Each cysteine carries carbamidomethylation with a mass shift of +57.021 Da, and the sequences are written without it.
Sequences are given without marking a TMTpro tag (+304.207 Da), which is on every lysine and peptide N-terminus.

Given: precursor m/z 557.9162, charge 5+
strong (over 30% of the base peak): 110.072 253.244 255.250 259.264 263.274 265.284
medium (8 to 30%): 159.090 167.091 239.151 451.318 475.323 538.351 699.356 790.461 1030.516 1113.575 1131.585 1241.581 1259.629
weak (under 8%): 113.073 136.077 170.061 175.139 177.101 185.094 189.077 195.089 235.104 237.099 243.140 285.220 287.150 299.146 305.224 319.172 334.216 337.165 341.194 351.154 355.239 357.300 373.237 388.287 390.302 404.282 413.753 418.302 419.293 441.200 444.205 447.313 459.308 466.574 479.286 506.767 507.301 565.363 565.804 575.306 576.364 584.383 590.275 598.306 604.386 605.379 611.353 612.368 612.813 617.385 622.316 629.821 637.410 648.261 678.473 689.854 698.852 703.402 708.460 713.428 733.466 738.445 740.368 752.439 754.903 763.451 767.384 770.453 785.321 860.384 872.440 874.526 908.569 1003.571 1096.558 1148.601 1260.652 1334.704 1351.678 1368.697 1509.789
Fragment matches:
110.072 immonium H
390.302 a1
418.302 b1
451.318 y1
459.308 y6-NH3 2+
475.323 b2
506.767 b7-H2O 2+
538.351 y2
584.383 a3
612.368 b3
637.410 y3
689.854 b10-H2O 2+
698.852 b10 2+
708.460 y4
713.428 b4
752.439 b5-H2O
770.453 b5
1030.516 b7
1113.575 b8-H2O
1131.585 b8
1259.629 b9
1509.789 b11
Leading candidate: IGHTGMETQHIVENILAVSK
Reliability: firm, 99%
Modifications: only the fixed ones
Matched intensity: 28%
Cleavages seen: 14 of 19
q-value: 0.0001
From protein: Ribosomal L1 domain-containing protein 1 (Rsl1d1, G3GWL7)
Location: 212-231
Protein's organism: Cricetulus griseus
Neutral mass: 2784.545 Da
Stretches of unproven order: M6-E7, V12-L16

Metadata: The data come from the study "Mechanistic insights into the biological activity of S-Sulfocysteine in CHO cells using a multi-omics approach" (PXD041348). The sample originates from Cricetulus griseus. Conditions of this sample: run type: fraction series; strain: CHO-K1 GS; material: cells; extract: tryptic peptides, high pH reversed-phase fraction; fraction: fraction 4. Digestion protease: trypsin. The peptides were measured on timsTOF Pro.